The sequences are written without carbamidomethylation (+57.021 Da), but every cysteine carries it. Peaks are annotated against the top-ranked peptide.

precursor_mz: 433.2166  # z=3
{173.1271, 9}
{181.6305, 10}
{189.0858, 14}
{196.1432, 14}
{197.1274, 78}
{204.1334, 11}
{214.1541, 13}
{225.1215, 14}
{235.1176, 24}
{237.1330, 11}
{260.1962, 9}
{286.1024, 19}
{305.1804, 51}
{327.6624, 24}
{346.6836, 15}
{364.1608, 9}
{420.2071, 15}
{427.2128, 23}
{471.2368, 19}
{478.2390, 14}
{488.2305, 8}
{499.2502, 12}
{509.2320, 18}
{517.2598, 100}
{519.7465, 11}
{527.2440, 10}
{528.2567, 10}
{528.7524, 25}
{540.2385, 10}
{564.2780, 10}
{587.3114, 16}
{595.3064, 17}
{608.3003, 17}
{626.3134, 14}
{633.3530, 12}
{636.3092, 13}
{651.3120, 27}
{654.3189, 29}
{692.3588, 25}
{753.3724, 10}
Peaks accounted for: [(189.09, "internal-ST"), (204.13, "y2"), (214.15, "a2"), (225.12, "b2-NH3"), (235.12, "internal-HP"), (237.13, "internal-VH"), (305.18, "y3"), (327.66, "y6++"), (420.21, "y4"), (427.21, "prec-H2O+++"), (471.24, "y9++"), (488.23, "b9-H2O++"), (499.25, "y5-H2O"), (517.26, "y5"), (519.75, "y10-H2O++"), (527.24, "b5-H2O"), (528.75, "y10++"), (626.31, "b6-H2O"), (636.31, "y6-H2O"), (654.32, "y6")]
Peptide candidates:
1) QLDSTVHPDTGK, probability 99%
Mods: none
Elemental formula: C54H88N16O21
Protein: Sideroflexin FSF1 (FSF1, Q12029)
Location: 72-83
Organism: Saccharomyces cerevisiae
Neutral mass: 1296.628 Da
Stretches of unproven order: Q1-L2, S4-V6, G11-K12

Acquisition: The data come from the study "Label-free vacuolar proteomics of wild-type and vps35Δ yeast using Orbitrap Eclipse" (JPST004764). The sample was taken from Saccharomyces cerevisiae. Experimental condition: strain: BY4741; material: isolated vacuoles; genotype: vps35 deletion; time: stationary phase. The protein sample was treated with trypsin for digestion. Peptides were fragmented with HCD and the spectra were recorded on Orbitrap Eclipse.